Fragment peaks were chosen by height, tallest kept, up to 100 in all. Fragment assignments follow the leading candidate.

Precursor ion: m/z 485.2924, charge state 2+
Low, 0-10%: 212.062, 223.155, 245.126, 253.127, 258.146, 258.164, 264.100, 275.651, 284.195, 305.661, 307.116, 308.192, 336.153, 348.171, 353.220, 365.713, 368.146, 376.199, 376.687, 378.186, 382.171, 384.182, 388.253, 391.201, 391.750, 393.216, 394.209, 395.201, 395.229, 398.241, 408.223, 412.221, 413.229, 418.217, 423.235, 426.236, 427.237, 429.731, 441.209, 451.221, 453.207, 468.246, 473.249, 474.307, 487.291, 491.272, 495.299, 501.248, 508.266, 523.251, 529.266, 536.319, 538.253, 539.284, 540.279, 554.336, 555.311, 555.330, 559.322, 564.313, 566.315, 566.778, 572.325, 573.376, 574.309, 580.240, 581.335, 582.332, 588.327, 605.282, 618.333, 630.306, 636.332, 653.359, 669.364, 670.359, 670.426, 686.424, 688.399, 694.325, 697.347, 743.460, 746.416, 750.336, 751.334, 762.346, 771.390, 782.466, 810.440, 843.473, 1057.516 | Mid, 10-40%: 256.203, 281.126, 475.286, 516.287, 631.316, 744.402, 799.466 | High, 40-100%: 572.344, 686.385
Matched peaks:
* 388.253 = y3
* 475.286 = y4
* 572.344 = y5
* 686.385 = y6
* 799.466 = y7
* 284.195 = b2
* 398.241 = b3
* 495.299 = b4
* 582.332 = b5
* 258.146 = y2-NH3
* 554.336 = y5-H2O
* 555.311 = y5-NH3
* 669.364 = y6-NH3
* 564.313 = b5-H2O
* 256.203 = a2
* 412.221 = int(LNPS)
* 426.236 = int(PSLQ)
Assignment: [Carbamidomethyl]-LLNPSLQK
Reliability: probable
Mods: carbamidomethylation on the N-terminus
Chemical formula: C43H76N12O13
Cleavages seen: 5 of 7
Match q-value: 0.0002
From protein: Exportin-5 (XPO5, Q9HAV4)
Protein positions: 1133-1140
Precursor neutral mass: 968.570 Da
Order not fixed by the main ion series: L6-K8

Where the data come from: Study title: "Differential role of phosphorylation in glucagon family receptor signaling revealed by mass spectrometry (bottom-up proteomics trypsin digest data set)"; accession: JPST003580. Sampled organism(s): Homo sapiens. Enzymatic digestion was performed using trypsin.